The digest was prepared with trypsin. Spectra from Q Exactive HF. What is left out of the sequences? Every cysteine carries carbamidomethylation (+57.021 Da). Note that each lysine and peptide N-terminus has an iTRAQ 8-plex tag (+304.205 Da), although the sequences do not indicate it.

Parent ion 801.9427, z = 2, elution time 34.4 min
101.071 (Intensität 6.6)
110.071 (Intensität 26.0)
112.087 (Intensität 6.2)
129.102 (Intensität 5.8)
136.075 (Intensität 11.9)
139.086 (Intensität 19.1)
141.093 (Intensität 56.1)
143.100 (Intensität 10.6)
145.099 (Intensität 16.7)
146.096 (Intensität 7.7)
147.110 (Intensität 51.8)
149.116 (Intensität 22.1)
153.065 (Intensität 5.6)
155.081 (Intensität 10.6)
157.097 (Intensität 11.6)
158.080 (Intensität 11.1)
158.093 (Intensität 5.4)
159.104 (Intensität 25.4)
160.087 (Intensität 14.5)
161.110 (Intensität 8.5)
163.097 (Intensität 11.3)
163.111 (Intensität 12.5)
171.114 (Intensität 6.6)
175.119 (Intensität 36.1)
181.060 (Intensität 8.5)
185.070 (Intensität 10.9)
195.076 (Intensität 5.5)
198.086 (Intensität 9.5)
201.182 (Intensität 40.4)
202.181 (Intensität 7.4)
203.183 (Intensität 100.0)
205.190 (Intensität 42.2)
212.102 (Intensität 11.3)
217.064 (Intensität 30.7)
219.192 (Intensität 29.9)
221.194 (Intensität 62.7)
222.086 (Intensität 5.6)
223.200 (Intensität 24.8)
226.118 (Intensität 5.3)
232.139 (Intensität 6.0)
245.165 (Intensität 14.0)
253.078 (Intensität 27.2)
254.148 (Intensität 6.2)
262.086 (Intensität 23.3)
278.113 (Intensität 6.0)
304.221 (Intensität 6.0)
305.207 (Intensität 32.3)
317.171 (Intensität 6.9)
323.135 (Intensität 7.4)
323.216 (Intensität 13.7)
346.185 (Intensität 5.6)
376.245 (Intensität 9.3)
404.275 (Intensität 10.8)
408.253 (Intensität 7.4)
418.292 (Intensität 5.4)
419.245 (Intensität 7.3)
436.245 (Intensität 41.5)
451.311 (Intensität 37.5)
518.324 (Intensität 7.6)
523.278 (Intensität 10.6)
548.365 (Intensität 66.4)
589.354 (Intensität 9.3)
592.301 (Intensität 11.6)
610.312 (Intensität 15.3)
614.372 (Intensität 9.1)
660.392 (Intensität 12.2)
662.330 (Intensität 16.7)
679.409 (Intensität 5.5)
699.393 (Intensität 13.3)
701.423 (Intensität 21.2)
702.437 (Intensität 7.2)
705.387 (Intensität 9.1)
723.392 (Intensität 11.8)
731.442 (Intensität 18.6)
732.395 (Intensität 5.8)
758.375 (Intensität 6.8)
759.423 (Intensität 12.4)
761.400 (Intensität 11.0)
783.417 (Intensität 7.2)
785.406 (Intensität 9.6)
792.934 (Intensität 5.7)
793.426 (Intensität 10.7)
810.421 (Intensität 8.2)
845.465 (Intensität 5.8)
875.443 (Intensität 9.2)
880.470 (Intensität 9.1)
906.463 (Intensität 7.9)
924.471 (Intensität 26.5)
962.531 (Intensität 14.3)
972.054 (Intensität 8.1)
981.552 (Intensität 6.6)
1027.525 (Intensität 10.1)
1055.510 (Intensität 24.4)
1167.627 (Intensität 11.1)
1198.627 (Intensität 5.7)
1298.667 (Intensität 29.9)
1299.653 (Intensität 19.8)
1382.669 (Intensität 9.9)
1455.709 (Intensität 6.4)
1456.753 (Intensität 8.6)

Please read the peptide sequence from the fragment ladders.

For precursor m/z 801.9427 and charge 2+: neutral mass 1601.871 Da.

y ions, from the C-terminus, starting at water plus a proton (19.018):
y1 451.311: +432.293 = K(+304.21)
y2 548.365: +97.054 = P
y3 679.409: +131.044 = M
y5 880.470: +201.061 = tentatively N + S, order unknown
y 1167.627: +287.157 = tentatively M + R, order unknown
Gap between the last y ion and the whole peptide (MH+): 435.25 = M with the terminal +304.21

The b ions, taken from the N-terminus, build up from a proton (1.007):
b1 436.245: +435.238 = M with the terminal +304.21
b2 523.278: +87.033 = S
b3 610.312: +87.034 = S
b4 723.392: +113.080 = L/I
b5 810.421: +87.029 = S
b6 924.471: +114.050 = N
b7 1055.510: +131.039 = M
From the end of the b ladder to the whole peptide (MH+, less water): 529.36 = tentatively K(+304.21) + P, order unknown

The match is MSSISNMPK (calculated mass 1601.873 Da). The mass differences alone cannot distinguish L from I.

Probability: 99%
Explained peaks:
mz,ion
305.207,tag ion
408.253,a1
436.245,b1
451.311,y1
523.278,b2
548.365,y2
592.301,b3-H2O
610.312,b3
679.409,y3
705.387,b4-H2O
723.392,b4
792.934,p-H2O++
793.426,p-NH3++
810.421,b5
880.470,y5
906.463,b6-H2O
924.471,b6
1055.510,b7
1167.627,y8